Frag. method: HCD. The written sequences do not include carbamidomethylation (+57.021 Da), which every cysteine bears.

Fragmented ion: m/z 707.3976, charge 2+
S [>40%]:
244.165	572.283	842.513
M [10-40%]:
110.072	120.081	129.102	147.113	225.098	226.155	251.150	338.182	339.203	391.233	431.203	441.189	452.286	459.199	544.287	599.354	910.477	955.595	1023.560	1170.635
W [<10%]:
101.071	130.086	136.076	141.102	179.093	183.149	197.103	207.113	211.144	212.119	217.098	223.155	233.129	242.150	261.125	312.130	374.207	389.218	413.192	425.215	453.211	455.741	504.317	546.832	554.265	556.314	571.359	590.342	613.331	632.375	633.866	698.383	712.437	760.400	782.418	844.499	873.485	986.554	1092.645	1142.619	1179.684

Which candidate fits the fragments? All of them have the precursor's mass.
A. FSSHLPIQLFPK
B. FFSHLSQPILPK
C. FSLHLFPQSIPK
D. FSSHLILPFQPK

Option: A; peptide: FSSHLPIQLFPK. Matched b and y ions per candidate: 19 for A, 4 for B, 6 for C and 12 for D.

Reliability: 0.99
What each peak is: 147.113 (y1); 244.165 (y2); 391.233 (y3); 504.317 (y4); 632.375 (y5); 842.513 (y7); 955.595 (y8); 1092.645 (y9); 546.832 (y9^2); 1179.684 (y10); 590.342 (y10^2); 633.866 (y11^2); 459.199 (b4); 572.283 (b5); 782.418 (b7); 910.477 (b8); 455.741 (b8^2); 1023.560 (b9); 1170.635 (b10); 129.102 (y1-H2O); 130.086 (y1-NH3); 226.155 (y2-H2O); 374.207 (y3-NH3); 217.098 (b2-H2O); 441.189 (b4-H2O); 554.265 (b5-H2O); 207.113 (a2); 431.203 (a4); 544.287 (a5); 183.149 (LP-CO internal); 197.103 (SH-CO internal); 211.144 (LP internal); 223.155 (HL-CO internal); 225.098 (SH internal); 242.150 (IQ internal); 251.150 (HL internal); 312.130 (SSH internal); 338.182 (SHL internal); 339.203 (PIQ internal); 389.218 (QLF internal); 425.215 (SSHL internal); 452.286 (LPIQ internal); 599.354 (PIQLF internal); 101.071 (Imm-Q); 110.072 (Imm-H); 120.081 (Imm-F)